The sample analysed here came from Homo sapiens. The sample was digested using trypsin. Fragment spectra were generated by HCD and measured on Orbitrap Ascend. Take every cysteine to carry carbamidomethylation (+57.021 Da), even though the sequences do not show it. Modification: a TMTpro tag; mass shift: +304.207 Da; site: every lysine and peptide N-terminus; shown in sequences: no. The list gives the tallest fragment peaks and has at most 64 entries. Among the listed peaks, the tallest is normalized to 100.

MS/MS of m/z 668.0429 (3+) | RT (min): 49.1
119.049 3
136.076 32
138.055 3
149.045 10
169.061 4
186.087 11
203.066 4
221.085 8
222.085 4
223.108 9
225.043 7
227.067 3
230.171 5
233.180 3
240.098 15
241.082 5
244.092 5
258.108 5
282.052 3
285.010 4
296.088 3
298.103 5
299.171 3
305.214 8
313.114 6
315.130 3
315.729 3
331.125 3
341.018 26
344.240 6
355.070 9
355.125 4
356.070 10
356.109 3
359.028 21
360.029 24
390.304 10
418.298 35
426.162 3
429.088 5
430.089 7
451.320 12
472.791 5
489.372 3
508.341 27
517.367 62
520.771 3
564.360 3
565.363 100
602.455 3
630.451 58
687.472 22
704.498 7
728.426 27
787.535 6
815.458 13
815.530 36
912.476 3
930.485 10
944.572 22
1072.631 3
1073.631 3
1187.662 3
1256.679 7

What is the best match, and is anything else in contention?
  IVLGQEQDSYGGK - 99%

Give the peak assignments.
- y1, 451.32
- y2, 508.34
- y3, 565.36
- y4, 728.43
- y5, 815.46
- y6, 930.49
- b1, 418.30
- b2, 517.37
- b3, 630.45
- b4, 687.47
- b5, 815.53
- b6, 944.57
- b7, 1072.63
- b8, 1187.66
- y6-18, 912.48
- y7-18^2, 520.77
- b9-18, 1256.68
- a1, 390.30
- a2, 489.37
- a3, 602.46
- a5, 787.54
- internal-GQ, 186.09
- internal-DS, 203.07
- internal-QE-18, 240.10
- internal-QD, 244.09
- internal-QE, 258.11
- internal-LGQ, 299.17
- internal-QDS-18, 313.11
- internal-GQE, 315.13
- internal-QDS, 331.13
- imm(Y), 136.08
- cleaved tag, 305.21
- b7 isotope, 1073.63

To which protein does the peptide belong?
Serum amyloid P-component (APCS, P02743), residues 150 to 162.